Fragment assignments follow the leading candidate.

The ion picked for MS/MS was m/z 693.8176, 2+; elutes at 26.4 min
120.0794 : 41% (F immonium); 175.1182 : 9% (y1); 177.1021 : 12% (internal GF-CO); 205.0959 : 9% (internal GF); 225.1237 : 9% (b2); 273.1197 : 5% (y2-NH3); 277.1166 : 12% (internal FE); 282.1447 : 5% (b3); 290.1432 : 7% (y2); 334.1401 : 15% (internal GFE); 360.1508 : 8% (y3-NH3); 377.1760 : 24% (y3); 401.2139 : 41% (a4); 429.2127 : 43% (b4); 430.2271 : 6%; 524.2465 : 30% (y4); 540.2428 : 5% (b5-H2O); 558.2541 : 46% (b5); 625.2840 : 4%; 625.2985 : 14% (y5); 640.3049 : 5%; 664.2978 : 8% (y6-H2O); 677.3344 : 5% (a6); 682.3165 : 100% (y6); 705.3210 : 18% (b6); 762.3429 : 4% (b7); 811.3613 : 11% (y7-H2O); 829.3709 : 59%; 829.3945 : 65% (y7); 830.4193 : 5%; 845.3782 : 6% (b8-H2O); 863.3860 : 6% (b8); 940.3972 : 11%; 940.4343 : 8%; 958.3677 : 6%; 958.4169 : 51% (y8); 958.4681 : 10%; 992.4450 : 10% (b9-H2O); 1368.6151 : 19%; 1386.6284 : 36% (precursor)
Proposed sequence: [Gln->pyro-Glu]-QLGFEFGTFSDR
Certainty: firm
Mass error: -3.3 ppm | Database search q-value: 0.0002 | Order not fixed by the main ion series: Q1-L2

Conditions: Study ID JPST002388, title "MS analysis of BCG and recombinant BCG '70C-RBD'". Sample conditions: organism: Mycobacterium bovis BCG; medium: Sauton medium; extract: SDS-PAGE gel band, in-gel trypsin digest. Digestion: trypsin. Measured on TripleTOF 5600.